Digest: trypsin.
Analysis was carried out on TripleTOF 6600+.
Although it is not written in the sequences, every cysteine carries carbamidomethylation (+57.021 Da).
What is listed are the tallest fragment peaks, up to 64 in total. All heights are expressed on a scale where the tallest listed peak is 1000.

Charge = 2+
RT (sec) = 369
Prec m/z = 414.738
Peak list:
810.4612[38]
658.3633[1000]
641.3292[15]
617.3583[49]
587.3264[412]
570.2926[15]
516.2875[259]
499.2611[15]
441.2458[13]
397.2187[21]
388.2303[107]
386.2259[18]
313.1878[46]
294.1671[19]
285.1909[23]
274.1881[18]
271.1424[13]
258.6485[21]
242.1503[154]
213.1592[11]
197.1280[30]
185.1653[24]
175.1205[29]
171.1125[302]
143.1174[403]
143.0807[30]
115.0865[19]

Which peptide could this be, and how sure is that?
GLAAQNVR, 99%

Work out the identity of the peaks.
y6 (658.3633), y5 (587.3264), a2 (143.1174), b2 (171.1125), y4 (516.2875), b3 (242.1503), y3 (388.2303), b4 (313.1878), int AA (143.0807), y1 (175.1205), a4 (285.1909), y4++ (258.6485), int AA-CO (115.0865), y5++ (294.1671), y7++ (386.2259), y2 (274.1881), y4-NH3 (499.2611), b5 (441.2458), int AAQ (271.1424)